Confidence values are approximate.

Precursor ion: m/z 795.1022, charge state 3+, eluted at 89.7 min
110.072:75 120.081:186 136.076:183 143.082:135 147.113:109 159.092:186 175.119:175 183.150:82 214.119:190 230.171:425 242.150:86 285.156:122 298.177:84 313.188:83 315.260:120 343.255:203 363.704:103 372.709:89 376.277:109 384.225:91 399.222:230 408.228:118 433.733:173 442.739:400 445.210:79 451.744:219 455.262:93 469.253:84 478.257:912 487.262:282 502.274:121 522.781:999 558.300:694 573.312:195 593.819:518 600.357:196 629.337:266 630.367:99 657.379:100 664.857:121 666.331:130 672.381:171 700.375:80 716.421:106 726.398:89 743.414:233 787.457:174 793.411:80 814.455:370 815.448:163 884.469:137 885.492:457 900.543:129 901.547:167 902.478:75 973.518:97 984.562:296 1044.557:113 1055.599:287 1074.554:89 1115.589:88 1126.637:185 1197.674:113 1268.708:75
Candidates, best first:
1) [+229.1629]-SPSVGSASAAAAAAAVAAAVAAAANR, probability 99%
PTMs: a TMT 6/10/11-plex tag on the N-terminus
Elemental formula: C97[13C]4H172N31[15N]O34
Calculated monoisotopic mass: 2382.2818 Da
Mass error: +1.2 ppm
Explained intensity: 40%
Species: Drosophila melanogaster
Residues the ladder does not order: S1-V4, S6-A7, A22-N25
Peak identities:
885.492 → y(10)
230.171 → whole tag
814.455 → y(9)
984.562 → y(11)
1055.599 → y(12)
743.414 → y(8)
399.222 → y(9)-NH3^2
600.357 → b(4)
573.312 → y(6)
214.119 → internal AAA
1126.637 → y(13)
175.119 → y(1)
787.457 → a(7)
672.381 → y(7)
815.448 → b(7)
884.469 → b(8)-H2O
285.156 → internal AAAA
502.274 → y(5)
1044.557 → b(10)
1197.674 → y(14)
657.379 → b(5)
973.518 → b(9)
726.398 → b(6)-H2O
1115.589 → b(11)
242.150 → internal AAV
313.188 → internal AAAV
902.478 → b(8)
1268.708 → y(15)

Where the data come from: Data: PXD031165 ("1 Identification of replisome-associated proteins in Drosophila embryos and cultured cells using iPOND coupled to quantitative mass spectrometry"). Sample species: Drosophila melanogaster. iPOND (isolation of proteins on nascent DNA) coupled to TMT quantitative proteomics was used to identify replication fork-associated proteins in post-MZT Drosophila embryos and cultured S2 cells. EdU pulse-labelled samples were compared with thymidine chase controls across biological replicates multiplexed in one TMT experiment per system. Sample conditions: extract: iPOND streptavidin pull-down of EdU-labelled nascent chromatin; multiplexed conditions: EdU pulse and thymidine chase replicates. Proteolysis: trypsin. The fragments were produced by HCD.